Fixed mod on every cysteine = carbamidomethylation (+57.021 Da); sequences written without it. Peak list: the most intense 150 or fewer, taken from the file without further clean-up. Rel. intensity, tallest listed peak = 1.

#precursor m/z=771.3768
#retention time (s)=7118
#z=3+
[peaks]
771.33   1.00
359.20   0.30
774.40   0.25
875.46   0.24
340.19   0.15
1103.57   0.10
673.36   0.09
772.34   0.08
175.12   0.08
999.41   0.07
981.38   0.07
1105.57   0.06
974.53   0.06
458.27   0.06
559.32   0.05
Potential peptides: {"TAAGYGDFSEPLEVTTNTVPSR": 0.90}
Modifications: none
Precursor error: +5.1 ppm
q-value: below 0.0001
From protein: Ephrin type-A receptor 4 (Epha4, Q03137)
Protein positions: 517-538
Protein's organism: Mus musculus
Ion assignments: y1 = 175.12, internal-EPL = 340.19, y3 = 359.20, y4 = 458.27, y5 = 559.32, y6 = 673.36, y7 = 774.40, y8 = 875.46, y9 = 974.53, b10-H2O = 981.38, b10 = 999.41, y10 = 1103.57

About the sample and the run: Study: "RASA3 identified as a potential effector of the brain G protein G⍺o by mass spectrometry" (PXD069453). Organism of origin: Mus musculus. Experimental condition: material: whole brain lysate immunoprecipitate; treatment: control IgG IP; extract: gel plug in-gel tryptic digest. Enzyme: trypsin. MS/MS acquired on Q Exactive Plus.